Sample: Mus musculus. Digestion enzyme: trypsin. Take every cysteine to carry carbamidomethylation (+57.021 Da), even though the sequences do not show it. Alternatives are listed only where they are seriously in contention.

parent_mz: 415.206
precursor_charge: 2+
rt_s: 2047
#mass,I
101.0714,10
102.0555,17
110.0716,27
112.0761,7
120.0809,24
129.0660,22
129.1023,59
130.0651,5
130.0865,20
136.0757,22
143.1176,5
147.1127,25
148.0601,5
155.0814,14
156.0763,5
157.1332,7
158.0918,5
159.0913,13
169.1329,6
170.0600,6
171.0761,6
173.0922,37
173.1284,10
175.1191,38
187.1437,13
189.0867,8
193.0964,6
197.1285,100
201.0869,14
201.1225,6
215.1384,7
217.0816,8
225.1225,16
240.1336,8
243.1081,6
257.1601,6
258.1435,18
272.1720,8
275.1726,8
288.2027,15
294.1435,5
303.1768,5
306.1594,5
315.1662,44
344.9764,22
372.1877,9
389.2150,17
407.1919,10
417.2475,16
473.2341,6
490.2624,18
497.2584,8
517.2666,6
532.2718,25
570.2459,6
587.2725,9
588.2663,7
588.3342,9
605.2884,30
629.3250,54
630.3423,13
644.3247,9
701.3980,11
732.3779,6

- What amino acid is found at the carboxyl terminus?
  Lysine, i.e. K.

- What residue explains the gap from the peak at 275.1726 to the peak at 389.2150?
  That is a gap of 114.0424, so it matches asparagine (N) (residue mass 114.0429).

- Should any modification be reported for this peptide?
  Yes. To be listed: cyclisation to pyroglutamate on the N-terminus.

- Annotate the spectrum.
  101.0714 Imm-Q
129.1023 y1-H2O
130.0865 y1-NH3
147.1127 y1
197.1285 a2
225.1225 b2
257.1601 y2-H2O
258.1435 y2-NH3
275.1726 y2
294.1435 y5-H2O^2+
372.1877 y3-NH3
389.2150 y3
473.2341 y4-NH3
490.2624 y4
587.2725 y5-H2O
588.2663 y5-NH3
605.2884 y5

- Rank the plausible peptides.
  #1 (-17.03)-QIDTNQK	almost certain, 99%

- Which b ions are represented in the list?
  b2.

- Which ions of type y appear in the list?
  y1, y2, y3, y4 and y5.

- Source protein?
  ATP-binding cassette sub-family C member 2 (Abcc2, Q8VI47), residues 1187 to 1193 (shared; other genes: 1).

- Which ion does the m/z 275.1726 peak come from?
  The peak at m/z 275.1726 belongs to y2, i.e. the last 2 residues (QK), charge 1+.